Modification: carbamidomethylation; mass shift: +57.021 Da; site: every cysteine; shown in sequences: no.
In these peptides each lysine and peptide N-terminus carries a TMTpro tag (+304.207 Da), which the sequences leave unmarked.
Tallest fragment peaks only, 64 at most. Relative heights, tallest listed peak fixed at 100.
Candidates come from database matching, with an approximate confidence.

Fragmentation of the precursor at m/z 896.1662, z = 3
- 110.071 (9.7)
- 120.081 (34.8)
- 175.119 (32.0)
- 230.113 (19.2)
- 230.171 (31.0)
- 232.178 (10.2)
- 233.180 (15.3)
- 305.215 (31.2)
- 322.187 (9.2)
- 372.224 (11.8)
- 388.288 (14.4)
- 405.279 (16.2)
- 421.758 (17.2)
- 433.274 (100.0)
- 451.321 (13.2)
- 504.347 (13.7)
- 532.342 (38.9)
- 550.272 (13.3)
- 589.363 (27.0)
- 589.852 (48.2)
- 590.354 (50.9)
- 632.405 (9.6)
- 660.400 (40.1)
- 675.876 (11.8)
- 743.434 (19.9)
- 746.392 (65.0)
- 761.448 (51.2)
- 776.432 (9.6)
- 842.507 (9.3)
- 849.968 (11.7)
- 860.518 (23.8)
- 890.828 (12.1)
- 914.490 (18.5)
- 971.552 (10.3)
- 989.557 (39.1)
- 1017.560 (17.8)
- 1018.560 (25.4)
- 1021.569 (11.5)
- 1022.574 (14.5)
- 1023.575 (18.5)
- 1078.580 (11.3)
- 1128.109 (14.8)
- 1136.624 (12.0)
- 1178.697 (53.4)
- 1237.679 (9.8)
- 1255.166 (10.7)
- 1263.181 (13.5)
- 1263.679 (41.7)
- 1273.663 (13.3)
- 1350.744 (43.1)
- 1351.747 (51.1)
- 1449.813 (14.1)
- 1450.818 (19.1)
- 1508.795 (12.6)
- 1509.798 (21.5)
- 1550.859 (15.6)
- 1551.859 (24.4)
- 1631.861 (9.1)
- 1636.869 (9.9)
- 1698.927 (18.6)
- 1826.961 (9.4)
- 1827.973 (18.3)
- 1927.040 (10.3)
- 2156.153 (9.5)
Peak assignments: y1 +R at 175.12; y2 +F at 322.19; y4 +NN at 550.27; y6 +PV at 746.39; y7 +K at 1178.70; y7++ at 589.85; y9 +GD at 1350.74; y9++ at 675.88; y10 +V at 1449.81; y11 +T at 1550.86; y13 +EF at 1826.96; b1 +Q at 433.27; b2 +V at 532.34; b3 +G at 589.36; b4 +A at 660.40; b5 +T at 761.45; b6 +V at 860.52; b7 +E at 989.56; b8 +F at 1136.62; b9 +T at 1237.68; b12 +VGD at 1508.80; b5-H2O at 743.43; b6-H2O at 842.51; b7-H2O at 971.55; a1 at 405.28; a2 at 504.35; a4 at 632.41; GAT internal at 230.11; imm F at 120.08; intact tag at 305.22; y7++ isotope at 590.35; y9 isotope at 1351.75; y10 isotope at 1450.82; b12 isotope at 1509.80; y11 isotope at 1551.86; y13 isotope at 1827.97
Top candidate: QVGATVEFTVGDKPVNNFR
Confidence: almost certain
Chemical formula: C108[13C]14H194N28[15N]4O35
Precursor mass error: +1.2 ppm
Backbone bonds with an ion: 15 of 18
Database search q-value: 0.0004
Organism: Homo sapiens
Observed mass: 2685.477 Da

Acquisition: This sample is of Homo sapiens origin. Conditions of this sample: material: cells. Enzymatic digestion was performed using trypsin. Fragmentation used: HCD.